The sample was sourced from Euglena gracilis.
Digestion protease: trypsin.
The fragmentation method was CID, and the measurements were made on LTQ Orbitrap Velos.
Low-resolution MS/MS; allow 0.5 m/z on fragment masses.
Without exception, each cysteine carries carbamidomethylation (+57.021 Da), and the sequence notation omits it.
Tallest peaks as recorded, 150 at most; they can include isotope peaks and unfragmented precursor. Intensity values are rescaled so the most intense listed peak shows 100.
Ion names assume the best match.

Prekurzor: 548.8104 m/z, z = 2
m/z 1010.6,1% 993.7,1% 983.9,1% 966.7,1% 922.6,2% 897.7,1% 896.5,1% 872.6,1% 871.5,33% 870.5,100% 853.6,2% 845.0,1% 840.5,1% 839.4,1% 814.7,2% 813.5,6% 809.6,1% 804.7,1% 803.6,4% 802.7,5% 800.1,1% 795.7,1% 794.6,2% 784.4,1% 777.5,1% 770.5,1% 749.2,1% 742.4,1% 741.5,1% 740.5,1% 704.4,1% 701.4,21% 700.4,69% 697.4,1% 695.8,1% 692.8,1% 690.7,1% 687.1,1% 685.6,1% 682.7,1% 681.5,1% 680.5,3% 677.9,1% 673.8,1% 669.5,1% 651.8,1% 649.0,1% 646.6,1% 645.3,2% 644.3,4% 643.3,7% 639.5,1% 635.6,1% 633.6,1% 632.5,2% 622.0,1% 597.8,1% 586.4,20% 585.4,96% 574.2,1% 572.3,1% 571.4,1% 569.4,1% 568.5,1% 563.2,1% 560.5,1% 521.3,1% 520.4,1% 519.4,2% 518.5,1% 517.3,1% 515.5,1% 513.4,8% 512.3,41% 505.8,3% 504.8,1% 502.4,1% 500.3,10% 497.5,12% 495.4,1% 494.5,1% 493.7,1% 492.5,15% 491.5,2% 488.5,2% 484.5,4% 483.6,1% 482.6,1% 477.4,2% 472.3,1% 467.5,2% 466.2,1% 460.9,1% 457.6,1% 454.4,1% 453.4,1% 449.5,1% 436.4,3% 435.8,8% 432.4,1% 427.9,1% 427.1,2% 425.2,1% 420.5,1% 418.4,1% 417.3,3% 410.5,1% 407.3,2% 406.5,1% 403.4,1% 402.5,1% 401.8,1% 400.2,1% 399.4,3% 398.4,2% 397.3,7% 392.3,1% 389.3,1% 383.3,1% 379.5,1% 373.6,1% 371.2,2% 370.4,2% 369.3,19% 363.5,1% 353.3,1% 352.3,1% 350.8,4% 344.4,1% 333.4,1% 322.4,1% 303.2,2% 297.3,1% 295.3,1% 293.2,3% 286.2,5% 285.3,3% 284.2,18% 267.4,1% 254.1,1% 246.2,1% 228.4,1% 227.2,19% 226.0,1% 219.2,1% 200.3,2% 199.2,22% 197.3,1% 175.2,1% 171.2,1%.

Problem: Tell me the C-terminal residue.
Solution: It is arginine (R).

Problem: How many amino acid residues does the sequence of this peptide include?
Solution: The peptide is 10 residues long.

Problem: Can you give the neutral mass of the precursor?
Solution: With 1.00728 as the proton mass, (m/z − 1.00728) × 2 = 1095.606 Da.

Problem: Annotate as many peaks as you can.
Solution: 870.5 y8, 585.4 y5, 700.4 y6, 512.3 b5, 871.5 y8 isotope, 199.2 a2, 701.4 y6 isotope, 586.4 y5 isotope, 369.3 a4, 227.2 b2, 284.2 b3, 492.5 y9 2+, 435.8 y8 2+, 513.4 b5 isotope, 397.3 b4, 813.5 y7, 286.2 y2-NH3, 350.8 y6 2+, 399.4 y3-H2O, 417.3 y3, 293.2 y5 2+, 680.5 b7, 303.2 y2, 398.4 b4 isotope, 814.7 y7 isotope, 400.2 y3-H2O isotope, 418.4 y3 isotope, 681.5 b7 isotope

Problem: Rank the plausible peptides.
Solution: LIGLDPANQR
Reliability: 99%